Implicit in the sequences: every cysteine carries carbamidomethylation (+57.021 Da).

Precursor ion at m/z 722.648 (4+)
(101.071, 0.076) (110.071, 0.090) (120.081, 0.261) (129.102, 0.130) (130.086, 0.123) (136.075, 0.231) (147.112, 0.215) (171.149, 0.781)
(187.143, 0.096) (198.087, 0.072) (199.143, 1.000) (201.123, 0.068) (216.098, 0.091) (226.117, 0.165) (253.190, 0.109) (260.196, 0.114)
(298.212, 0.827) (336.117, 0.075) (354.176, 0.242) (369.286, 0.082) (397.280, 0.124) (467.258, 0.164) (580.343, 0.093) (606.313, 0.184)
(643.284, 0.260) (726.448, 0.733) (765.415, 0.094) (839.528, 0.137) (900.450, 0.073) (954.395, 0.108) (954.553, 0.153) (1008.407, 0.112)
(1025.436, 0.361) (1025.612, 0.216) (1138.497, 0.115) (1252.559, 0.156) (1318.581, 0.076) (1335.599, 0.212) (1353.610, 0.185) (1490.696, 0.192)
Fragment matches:
147.112 → y1
260.196 → y2
187.143 → y3++
726.448 → y6
839.528 → y7
954.553 → y8
199.143 → b2
298.212 → b3
397.280 → b4
129.102 → y1-H2O
130.086 → y1-NH3
467.258 → b9-H2O++
171.149 → a2
369.286 → a4
198.087 → int. NT-H2O
216.098 → int. NT
226.117 → int. PQ
354.176 → int. PQQ
580.343 → int. PQQLI
101.071 → immonium Q
Suggested sequence: VVVVPADDRNNGNAINTLADLPQQLIK
ID confidence: 0.90
PTMs: none
Share of listed intensity explained: 63%
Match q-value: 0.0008

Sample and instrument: Digested with trypsin. The instrument used was Q Exactive. Peaks come from MaxQuant's processed lists, in which most multiply charged fragments are given as 1+.